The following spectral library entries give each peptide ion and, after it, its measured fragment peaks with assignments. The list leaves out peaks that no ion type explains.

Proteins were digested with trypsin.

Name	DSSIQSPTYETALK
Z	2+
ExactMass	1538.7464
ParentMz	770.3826
[129.102,85] = y1-H2O
[130.086,63] = y1-NH3
[136.076,74] = immonium Y
[147.113,160] = y1
[173.129,278] = int(SI-CO)
[185.055,70] = b2-H2O
[198.087,47] = int(QS-H2O)
[199.108,46] = int(PT)
[201.123,43] = int(SI)
[203.066,165] = b2
[216.098,74] = int(QS)
[242.150,58] = int(IQ)
[260.197,42] = y2
[272.087,999] = b3-H2O
[290.098,315] = b3
[331.235,49] = y3
[375.190,41] = a4
[385.171,251] = b4-H2O
[403.180,51] = b4
[432.280,225] = y4
[491.210,43] = int(PTYE)
[561.323,69] = y5
[724.381,38] = y6
[825.433,76] = y7
[922.491,581] = y8
[1009.520,708] = y9
[1119.558,84] = y10-H2O
[1120.555,296] = y10-NH3
[1137.579,339] = y10
//
Probability: 99%

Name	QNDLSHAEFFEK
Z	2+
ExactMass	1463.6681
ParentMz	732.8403
[101.071,278] = a1
[102.055,336] = immonium E
[110.071,422] = immonium H
[120.081,863] = immonium F
[129.102,855] = y1-H2O
[130.086,677] = y1-NH3
[147.113,999] = y1
[225.098,189] = b2-H2O
[226.082,260] = b2-NH3
[243.109,235] = b2
[258.145,422] = y2-H2O
[276.153,371] = y2
[341.109,232] = b3-NH3
[423.223,200] = y3
[570.293,212] = y4
[749.327,185] = b7-NH3
[770.365,235] = y6
[878.358,250] = b8-NH3
[907.426,177] = y7
[908.431,200] = y7 isotope
[1025.431,206] = b9-NH3
//
Probability: 95%

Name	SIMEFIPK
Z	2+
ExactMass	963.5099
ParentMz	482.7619
[70.065,458] = immonium P
[84.044,50] = immonium E-H2O
[84.081,129] = immonium K-NH3
[86.096,999] = immonium L/I
[102.055,44] = immonium E
[104.053,105] = immonium M
[120.081,130] = immonium F
[129.102,141] = y1-H2O
[130.086,53] = y1-NH3
[147.113,139] = y1
[173.129,932] = a2
[201.124,133] = b2
[226.155,62] = y2-H2O
[233.095,20] = int(ME-CO)
[244.166,391] = y2
[261.090,146] = int(ME)
[408.159,166] = int(MEF)
[504.317,19] = y4
[633.358,35] = y5
[764.398,63] = y6
//
Probability: 98%